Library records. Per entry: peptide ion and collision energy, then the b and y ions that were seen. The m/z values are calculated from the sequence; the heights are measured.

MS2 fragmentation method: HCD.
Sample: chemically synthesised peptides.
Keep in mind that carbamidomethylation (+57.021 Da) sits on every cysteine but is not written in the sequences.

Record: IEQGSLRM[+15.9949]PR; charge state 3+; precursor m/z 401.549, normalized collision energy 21
243.134 : 16 b2 | 272.172 : 1 y2 | 288.158 : 1 y4++ | 344.700 : 1 y5++ |
371.193 : 1 b3 | 388.216 : 1 y6++ | 392.719 : 1 b7++ | 416.727 : 15 y7++ |
419.207 : 1 y3 | 480.756 : 100 y8++ | 545.277 : 93 y9++

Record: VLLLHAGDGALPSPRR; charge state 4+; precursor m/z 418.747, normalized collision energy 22
213.160 : 14 b2 | 306.682 : 2 y5++ | 324.216 : 1 b6++ | 326.244 : 1 b3 |
398.743 : 1 y7++ | 411.886 : 31 y12+++ | 427.254 : 5 y8++ | 449.581 : 17 y13+++ |
484.767 : 1 y9++ | 487.276 : 100 y14+++ | 513.278 : 9 y10++ | 524.970 : 60 y15+++ |
548.797 : 16 y11++ | 576.387 : 1 b5 | 612.358 : 1 y5 | 617.326 : 12 y12++ |
673.868 : 3 y13++

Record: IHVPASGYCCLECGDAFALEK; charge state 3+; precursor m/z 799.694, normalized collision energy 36
147.113 : 44 y1 | 251.150 : 71 b2 | 276.155 : 20 y2 | 350.219 : 100 b3 |
389.239 : 25 y3 | 397.208 : 4 y7++ | 413.216 : 6 b8++ | 460.277 : 37 y4 |
493.232 : 8 b9++ | 518.309 : 7 b5 | 605.341 : 5 b6 | 607.345 : 21 y5 |
662.362 : 48 b7 | 678.382 : 22 y6 | 793.409 : 6 y7 | 825.425 : 32 b8 |
850.430 : 28 y8 | 985.456 : 11 b9 | 1010.461 : 25 y9 | 1139.504 : 19 y10 |
1145.487 : 13 b10 | 1252.588 : 7 y11 | 1387.613 : 4 b12